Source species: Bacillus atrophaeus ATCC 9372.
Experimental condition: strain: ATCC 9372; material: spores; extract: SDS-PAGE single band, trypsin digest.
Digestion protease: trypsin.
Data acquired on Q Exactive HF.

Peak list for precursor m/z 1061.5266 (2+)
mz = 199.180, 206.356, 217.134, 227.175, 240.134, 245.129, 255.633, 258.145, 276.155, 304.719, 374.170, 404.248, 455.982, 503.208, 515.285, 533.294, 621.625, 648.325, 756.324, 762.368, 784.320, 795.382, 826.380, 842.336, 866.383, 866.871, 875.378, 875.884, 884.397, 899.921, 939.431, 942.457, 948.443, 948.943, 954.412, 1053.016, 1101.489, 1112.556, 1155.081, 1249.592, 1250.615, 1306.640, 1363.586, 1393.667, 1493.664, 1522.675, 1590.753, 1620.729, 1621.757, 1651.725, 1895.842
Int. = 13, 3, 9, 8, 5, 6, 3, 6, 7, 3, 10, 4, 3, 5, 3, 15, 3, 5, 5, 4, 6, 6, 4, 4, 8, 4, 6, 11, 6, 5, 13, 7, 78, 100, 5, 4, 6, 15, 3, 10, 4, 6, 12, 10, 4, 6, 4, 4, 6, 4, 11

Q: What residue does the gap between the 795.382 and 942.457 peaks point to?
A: With a residue mass of 147.068, phenylalanine (F) matches the gap of 147.075.

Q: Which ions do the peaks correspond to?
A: 276.155 -> y2 +EK; 404.248 -> y3 +K; 533.294 -> y4 +E; 648.325 -> y5 +D; 795.382 -> y6 +F; 942.457 -> y7 +F; 1112.556 -> y9 +GL; 1306.640 -> y11 +GH; 1393.667 -> y12 +S; 826.380 -> y14^2 +EE; 899.921 -> y15^2 +F; 948.443 -> y16^2 +P; 227.175 -> b2 +LI; 258.145 -> y2-H2O; 515.285 -> y4-H2O; 939.431 -> y16-H2O^2; 199.180 -> a2; 1053.016 -> parent-NH3^2; 217.134 -> internal PF-CO; 245.129 -> internal PF; 374.170 -> internal PFE; 948.943 -> y16^2 iso1

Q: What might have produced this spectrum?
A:
* LIPFEESGHGLFFDEKEK (99%)

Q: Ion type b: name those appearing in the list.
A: b2.

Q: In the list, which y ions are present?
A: y2, y3, y4, y5, y6, y7, y9, y11, y12, y14, y15 and y16.